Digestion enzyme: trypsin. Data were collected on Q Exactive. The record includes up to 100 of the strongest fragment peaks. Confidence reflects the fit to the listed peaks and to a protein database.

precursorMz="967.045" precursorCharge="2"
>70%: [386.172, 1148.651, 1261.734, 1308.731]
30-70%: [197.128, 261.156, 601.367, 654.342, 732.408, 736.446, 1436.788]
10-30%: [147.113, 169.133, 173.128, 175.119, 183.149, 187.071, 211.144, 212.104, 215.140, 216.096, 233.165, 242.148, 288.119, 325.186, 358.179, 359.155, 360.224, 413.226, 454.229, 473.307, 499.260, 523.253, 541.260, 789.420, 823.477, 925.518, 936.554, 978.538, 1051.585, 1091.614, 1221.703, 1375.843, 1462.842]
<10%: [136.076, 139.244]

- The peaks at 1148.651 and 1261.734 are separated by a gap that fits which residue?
  Difference 113.083, in line with leucine or isoleucine (L/I) (residue mass 113.084).

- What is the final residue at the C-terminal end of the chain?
  It is lysine (K).

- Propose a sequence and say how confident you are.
  1. LTEGASILGLFVMGALVNK, probability 99%

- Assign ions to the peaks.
  y1 = 147.113, int. EG = 187.071, b2-H2O = 197.128, b2 = 215.140, int. GAS = 216.096, int. GAL = 242.148, y2 = 261.156, int. TEG = 288.119, int. TEGA = 359.155, y3 = 360.224, b5-H2O = 454.229, y4 = 473.307, b6-H2O = 541.260, y6 = 601.367, b7-H2O = 654.342, y7 = 732.408, y9 = 978.538, y11 = 1148.651, y12 = 1261.734

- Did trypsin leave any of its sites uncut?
  It has none.

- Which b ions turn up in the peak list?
  b2.